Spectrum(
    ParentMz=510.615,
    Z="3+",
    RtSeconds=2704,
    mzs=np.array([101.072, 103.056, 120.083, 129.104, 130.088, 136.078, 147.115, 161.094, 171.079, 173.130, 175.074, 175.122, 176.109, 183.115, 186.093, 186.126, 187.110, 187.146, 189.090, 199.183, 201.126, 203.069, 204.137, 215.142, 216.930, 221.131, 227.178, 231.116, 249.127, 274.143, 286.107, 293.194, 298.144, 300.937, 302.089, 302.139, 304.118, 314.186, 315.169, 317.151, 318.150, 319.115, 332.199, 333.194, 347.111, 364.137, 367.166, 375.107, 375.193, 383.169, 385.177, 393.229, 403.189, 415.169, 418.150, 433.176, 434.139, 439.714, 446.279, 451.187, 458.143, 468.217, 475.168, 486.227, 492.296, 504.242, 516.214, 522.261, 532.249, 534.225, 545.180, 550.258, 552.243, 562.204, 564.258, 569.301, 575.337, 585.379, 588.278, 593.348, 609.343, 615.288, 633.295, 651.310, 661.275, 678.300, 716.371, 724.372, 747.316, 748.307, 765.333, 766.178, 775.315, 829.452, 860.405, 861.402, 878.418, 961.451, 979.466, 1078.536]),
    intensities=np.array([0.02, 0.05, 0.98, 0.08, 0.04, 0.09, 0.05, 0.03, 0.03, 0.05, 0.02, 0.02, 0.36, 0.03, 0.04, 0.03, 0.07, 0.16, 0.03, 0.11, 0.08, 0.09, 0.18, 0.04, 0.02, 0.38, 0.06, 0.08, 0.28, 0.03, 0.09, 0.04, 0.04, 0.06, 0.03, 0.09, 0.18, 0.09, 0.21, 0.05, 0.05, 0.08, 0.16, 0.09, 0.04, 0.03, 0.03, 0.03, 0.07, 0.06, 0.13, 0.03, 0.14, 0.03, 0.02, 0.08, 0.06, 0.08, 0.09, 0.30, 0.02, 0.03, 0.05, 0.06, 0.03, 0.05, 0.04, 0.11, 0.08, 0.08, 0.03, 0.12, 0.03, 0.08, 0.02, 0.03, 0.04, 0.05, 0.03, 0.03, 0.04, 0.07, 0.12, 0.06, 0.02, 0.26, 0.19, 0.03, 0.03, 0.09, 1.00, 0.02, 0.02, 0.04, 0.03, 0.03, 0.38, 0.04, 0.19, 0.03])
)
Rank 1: GVHVVTVNDYLSAR, highly likely
Modified residues: none; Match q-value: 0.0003; Order not fixed by the main ion series: G1-V4, V7-N8, S12-A13
Marked peaks: 129.104 -> a2, 136.078 -> Imm-Y, 175.122 -> y1, 333.194 -> y3, 393.229 -> b4, 446.279 -> y4, 492.296 -> b5, 569.301 -> y10^2, 575.337 -> b6-H2O, 593.348 -> b6, 609.343 -> y5, 724.372 -> y6

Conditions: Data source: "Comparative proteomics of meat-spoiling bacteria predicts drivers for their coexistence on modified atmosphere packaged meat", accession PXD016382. Experimental condition: material: bacterial cells; medium: meat simulation medium; time: exponential growth phase. The digestion used trypsin. The spectra come from Q Exactive HF-X, and fragmentation was by HCD.